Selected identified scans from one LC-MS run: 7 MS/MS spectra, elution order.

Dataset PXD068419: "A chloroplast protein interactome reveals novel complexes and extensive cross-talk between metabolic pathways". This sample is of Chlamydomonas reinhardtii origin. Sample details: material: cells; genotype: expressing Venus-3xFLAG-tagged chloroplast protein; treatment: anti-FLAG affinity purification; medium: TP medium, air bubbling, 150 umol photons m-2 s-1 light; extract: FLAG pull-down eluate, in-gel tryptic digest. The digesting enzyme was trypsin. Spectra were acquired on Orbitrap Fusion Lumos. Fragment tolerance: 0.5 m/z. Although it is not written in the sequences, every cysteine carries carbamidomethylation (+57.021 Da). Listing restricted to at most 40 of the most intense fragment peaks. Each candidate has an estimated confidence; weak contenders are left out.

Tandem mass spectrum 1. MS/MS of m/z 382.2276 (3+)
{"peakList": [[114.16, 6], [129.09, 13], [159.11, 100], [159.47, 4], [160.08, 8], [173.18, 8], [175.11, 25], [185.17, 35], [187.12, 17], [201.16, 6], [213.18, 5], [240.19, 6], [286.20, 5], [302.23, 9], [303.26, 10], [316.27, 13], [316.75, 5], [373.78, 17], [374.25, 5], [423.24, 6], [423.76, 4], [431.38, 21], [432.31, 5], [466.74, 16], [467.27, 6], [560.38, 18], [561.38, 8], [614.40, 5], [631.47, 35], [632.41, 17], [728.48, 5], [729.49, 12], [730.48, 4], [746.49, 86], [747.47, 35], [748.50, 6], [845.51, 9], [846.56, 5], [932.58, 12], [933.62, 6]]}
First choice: VLSVDAEKKR
Assignment confidence: near certain
Elemental formula: C49H89N15O16 | Residues the ladder does not order: V1-L2
Ion assignments: 746.49 = y6, 185.17 = a2, 631.47 = y5, 747.47 = y6 iso1, 175.11 = y1, 431.38 = y3, 560.38 = y4, 373.78 = y6^2, 632.41 = y5 iso1, 466.74 = y8^2, 316.27 = y5^2, 932.58 = y8, 729.49 = y6-17, 303.26 = y2, 845.51 = y7, 561.38 = y4 iso1, 423.24 = y7^2, 933.62 = y8 iso1, 213.18 = b2, 728.48 = y6-18, 846.56 = y7 iso1, 286.20 = y2-17, 614.40 = y5-17, 432.31 = y3 iso1, 730.48 = y6-17 iso1

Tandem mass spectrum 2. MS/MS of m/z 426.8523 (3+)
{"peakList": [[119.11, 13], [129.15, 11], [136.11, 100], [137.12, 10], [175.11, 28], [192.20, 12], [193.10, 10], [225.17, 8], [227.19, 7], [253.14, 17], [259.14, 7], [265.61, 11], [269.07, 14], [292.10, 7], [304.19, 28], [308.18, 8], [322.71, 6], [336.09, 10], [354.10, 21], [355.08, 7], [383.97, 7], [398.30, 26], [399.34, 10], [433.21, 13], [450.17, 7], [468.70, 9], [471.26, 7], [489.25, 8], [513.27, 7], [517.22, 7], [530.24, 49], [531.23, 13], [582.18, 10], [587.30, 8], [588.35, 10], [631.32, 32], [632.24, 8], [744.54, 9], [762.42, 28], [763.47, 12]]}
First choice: YTDHMTPEER
Assignment confidence: near certain
Elemental formula: C53H79N15O20S | Residues the ladder does not order: Y1-D3
Ion assignments: 136.11 = immonium Y, 530.24 = y4, 631.32 = y5, 304.19 = y2, 762.42 = y6, 175.11 = y1, 531.23 = y4 iso1, 433.21 = y3, 763.47 = y6 iso1, 265.61 = y4^2, 632.24 = y5 iso1, 489.25 = a4, 513.27 = y4-17, 450.17 = y7^2, 517.22 = b4, 259.14 = b4^2

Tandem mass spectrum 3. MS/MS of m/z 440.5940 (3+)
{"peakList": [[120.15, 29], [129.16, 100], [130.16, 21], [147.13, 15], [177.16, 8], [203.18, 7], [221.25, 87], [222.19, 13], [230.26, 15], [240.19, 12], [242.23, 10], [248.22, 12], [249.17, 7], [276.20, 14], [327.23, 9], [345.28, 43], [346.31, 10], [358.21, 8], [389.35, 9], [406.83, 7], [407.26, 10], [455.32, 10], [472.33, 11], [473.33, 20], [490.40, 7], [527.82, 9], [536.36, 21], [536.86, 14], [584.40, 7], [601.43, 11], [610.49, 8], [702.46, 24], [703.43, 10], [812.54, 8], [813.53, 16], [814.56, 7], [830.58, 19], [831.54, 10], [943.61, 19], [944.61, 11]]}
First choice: TFKIQTQKPTK
Assignment confidence: near certain
Elemental formula: C60H102N16O17 | Residues the ladder does not order: T1-F2
Ion assignments: 129.16 = y1-18, 221.25 = a2, 345.28 = y3, 120.15 = immonium F, 702.46 = y6, 536.36 = y9^2, 473.33 = y4, 830.58 = y7, 943.61 = y8, 813.53 = y7-17, 147.13 = y1, 230.26 = y2-18, 248.22 = y2, 472.33 = y8^2 or b4-18, 601.43 = y5, 944.61 = y8 iso1, 455.32 = y4-18, 831.54 = y7 iso1, 703.43 = y6 iso1, 327.23 = y3-18, 812.54 = y7-18, 490.40 = b4, 814.56 = y7-17 iso1, 584.40 = y5-17, 406.83 = y7-18^2

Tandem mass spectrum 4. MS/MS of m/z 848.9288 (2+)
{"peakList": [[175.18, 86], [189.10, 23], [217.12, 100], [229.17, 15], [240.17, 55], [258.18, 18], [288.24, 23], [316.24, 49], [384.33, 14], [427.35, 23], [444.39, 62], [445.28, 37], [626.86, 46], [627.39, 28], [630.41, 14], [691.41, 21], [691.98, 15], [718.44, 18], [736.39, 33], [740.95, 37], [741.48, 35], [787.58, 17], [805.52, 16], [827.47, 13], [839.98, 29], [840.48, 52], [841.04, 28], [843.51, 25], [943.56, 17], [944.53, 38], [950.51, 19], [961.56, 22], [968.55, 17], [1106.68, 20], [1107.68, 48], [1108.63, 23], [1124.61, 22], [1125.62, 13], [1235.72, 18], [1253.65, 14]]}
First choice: SEVEKYTTEADLRR
Assignment confidence: near certain
Elemental formula: C71H117N21O27 | Residues the ladder does not order: T7-E9, A10-D11, L12-R13
Ion assignments: 217.12 = b2, 175.18 = y1, 444.39 = y3, 316.24 = b3, 626.86 = y10^2, 944.53 = y8-17, 740.95 = y12^2, 736.39 = b6, 839.98 = prec-18^2, 843.51 = y7-17, 288.24 = a3, 427.35 = y3-17 or b4-18, 189.10 = a2, 961.56 = y8, 1124.61 = y9, 691.41 = y11^2, 1106.68 = y9-18, 1235.72 = y10-17, 718.44 = b6-18, 943.56 = y8-18, 805.52 = y13^2, 630.41 = y5, 1253.65 = b11, 1125.62 = y9 iso1

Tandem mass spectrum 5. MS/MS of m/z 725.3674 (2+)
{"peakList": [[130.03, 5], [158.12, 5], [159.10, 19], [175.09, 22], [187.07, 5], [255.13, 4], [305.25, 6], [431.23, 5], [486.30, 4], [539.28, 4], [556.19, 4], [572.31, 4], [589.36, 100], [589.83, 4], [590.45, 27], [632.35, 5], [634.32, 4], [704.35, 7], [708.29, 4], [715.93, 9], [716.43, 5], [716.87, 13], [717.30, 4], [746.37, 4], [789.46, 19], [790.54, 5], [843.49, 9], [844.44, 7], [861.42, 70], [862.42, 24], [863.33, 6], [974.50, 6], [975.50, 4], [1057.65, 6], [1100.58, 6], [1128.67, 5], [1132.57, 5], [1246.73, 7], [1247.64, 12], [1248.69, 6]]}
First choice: SVNGTMRDPVAFR
Assignment confidence: near certain
Elemental formula: C61H100N20O19S | Residues the ladder does not order: S1-V2, N3-R7, P9-V10
Ion assignments: 589.36 = y5, 861.42 = b8, 862.42 = b8 iso1, 175.09 = y1, 159.10 = a2, 1247.64 = a12, 715.93 = prec-18^2, 843.49 = y7-17 or b8-18, 704.35 = y6, 1246.73 = y11-17, 305.25 = y2-17, 974.50 = y8-17, 1100.58 = a11, 1057.65 = b10, 1128.67 = b11, 187.07 = b2, 1132.57 = y10-17, 632.35 = y11^2, 158.12 = y1-17, 746.37 = b7, 975.50 = y8-17 iso1

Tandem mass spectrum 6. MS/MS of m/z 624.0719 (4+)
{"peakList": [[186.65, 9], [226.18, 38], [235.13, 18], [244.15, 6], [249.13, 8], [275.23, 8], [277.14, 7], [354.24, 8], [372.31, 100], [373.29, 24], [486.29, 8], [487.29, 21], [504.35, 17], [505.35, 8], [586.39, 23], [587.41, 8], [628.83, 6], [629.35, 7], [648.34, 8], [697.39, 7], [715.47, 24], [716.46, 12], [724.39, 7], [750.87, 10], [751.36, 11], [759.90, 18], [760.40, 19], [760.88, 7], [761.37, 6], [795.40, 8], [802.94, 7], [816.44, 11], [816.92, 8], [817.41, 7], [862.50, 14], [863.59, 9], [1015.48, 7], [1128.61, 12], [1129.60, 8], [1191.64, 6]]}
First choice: DFKLGSFLEQHSELFEVDPKK
Assignment confidence: near certain
Elemental formula: C115H173N27O35 | Residues the ladder does not order: D1-L4, G5-S6, L8-H11, S12-E13
Ion assignments: 372.31 = y3, 373.29 = y3 iso1, 715.47 = y6, 586.39 = y5, 487.29 = y4, 759.90 = b13^2, 235.13 = a2, 504.35 = b4, 862.50 = y7, 716.46 = y6 iso1, 816.44 = b14^2, 750.87 = b13-18^2, 186.65 = y3^2, 863.59 = y7 iso1, 275.23 = y2, 795.40 = b7, 354.24 = y3-18, 648.34 = b6, 697.39 = y6-18, 1191.64 = y10, 244.15 = y4^2

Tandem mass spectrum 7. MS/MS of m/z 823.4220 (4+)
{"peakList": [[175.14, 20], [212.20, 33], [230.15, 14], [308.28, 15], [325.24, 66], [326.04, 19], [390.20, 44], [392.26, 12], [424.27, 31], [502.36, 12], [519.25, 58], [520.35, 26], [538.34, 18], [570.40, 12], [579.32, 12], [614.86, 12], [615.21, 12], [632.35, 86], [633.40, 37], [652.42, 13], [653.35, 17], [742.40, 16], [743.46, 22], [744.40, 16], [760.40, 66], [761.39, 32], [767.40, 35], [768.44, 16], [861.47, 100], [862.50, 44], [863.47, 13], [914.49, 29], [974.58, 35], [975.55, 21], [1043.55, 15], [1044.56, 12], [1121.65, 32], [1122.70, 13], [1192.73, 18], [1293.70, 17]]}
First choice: NPLVNNDFENAEGLTKLQTAFLTQIESQR
Assignment confidence: near certain
Elemental formula: C143H228N40O49 | Residues the ladder does not order: N1-P2, E12-Q18, S27-Q28
Ion assignments: 861.47 = y7, 632.35 = y5, 325.24 = b3, 760.40 = y6, 519.25 = y4, 862.50 = y7 iso1, 390.20 = y3, 633.40 = y5 iso1, 767.40 = b7, 974.58 = y8, 212.20 = b2, 761.39 = y6 iso1, 1121.65 = y9, 424.27 = b4, 914.49 = b8, 743.46 = y6-17, 975.55 = y8 iso1, 175.14 = y1, 538.34 = b5, 1192.73 = y10, 1293.70 = y11, 742.40 = y6-18, 768.44 = b7 iso1, 308.28 = b3-17, 1043.55 = b9, 1122.70 = y9 iso1, 652.42 = b6, 1044.56 = b9 iso1, 614.86 = b11^2, 579.32 = b10^2